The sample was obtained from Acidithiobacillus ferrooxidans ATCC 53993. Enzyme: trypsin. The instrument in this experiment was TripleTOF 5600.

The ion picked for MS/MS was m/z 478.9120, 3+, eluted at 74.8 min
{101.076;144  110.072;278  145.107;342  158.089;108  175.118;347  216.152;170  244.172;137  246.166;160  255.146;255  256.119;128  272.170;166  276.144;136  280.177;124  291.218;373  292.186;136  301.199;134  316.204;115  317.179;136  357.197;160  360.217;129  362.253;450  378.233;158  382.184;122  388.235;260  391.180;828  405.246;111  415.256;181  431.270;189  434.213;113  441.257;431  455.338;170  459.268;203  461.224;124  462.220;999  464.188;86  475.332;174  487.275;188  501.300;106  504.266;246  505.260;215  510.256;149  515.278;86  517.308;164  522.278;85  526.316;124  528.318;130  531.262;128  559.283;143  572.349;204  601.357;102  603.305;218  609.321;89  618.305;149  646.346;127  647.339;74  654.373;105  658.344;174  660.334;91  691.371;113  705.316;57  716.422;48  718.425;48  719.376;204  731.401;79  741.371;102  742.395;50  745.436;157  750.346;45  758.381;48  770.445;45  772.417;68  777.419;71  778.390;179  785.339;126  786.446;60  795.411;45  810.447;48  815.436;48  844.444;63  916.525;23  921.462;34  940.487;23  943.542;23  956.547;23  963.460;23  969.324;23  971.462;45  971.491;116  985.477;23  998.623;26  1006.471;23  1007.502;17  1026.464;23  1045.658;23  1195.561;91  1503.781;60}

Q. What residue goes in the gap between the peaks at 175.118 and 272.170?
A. The observed gap, 97.052, agrees with the residue mass of proline (P), 97.053.

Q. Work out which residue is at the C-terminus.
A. R (arginine).

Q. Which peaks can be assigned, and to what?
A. b3 462.22; b2 391.18; y1 175.12; y2-NH3 255.15; y4 504.27; y9²⁺ 487.28; b5 658.34; y2 272.17; b4 559.28; a3 434.21

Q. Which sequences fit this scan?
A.
1. [iTRAQ4plex]-MDAPVSSVMTPR, 0.95

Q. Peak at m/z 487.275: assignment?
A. m/z 487.275, ion y9²⁺, the last 9 residues (PVSSVMTPR), charge 2+.

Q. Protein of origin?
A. Inosine-5'-monophosphate dehydrogenase (guaB, A0A2W1K407), residues 143 to 154.